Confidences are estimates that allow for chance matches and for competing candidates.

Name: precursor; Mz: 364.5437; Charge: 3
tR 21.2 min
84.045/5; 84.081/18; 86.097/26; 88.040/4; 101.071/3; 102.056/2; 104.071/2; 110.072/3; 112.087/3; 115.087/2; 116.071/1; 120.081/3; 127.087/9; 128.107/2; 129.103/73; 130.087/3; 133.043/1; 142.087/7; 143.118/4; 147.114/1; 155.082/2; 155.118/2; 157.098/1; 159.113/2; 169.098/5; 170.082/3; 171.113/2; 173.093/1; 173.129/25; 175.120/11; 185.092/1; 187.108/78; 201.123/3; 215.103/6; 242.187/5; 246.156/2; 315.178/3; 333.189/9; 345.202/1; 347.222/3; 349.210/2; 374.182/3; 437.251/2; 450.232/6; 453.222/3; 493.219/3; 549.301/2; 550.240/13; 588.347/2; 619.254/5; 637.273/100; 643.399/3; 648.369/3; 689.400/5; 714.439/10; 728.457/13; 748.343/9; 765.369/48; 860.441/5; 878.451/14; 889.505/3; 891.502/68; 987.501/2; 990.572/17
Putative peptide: TVSRVVSSTR
P(correct): 0.98
Theoretical neutral mass: 1090.6095 Da
Precursor error: -0.2 ppm
Intensity explained: 21%
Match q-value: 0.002
Protein match: Poly(A) polymerase alpha (PAPOLA, P51003)
Organism: Homo sapiens
Observed mass: 1090.609 Da
Order taken from the database: S3-R4, S7-T9
Peaks accounted for: 112.087 = imm. R-NH3, 173.129 = a2, 175.120 = y1, 201.123 = b2, 437.251 = y8-H2O++, 450.232 = y4, 549.301 = y5, 648.369 = y6, 891.502 = y8, 990.572 = y9

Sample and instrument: Organism(s): Homo sapiens. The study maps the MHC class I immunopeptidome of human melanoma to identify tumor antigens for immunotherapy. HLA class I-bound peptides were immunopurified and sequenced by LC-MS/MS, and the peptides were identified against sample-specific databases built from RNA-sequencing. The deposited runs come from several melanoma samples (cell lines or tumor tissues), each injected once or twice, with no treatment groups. Sample details: extract: MHC class I immunoprecipitated peptides. No protease was used to prepare these peptides. Spectra were acquired on orbitrap.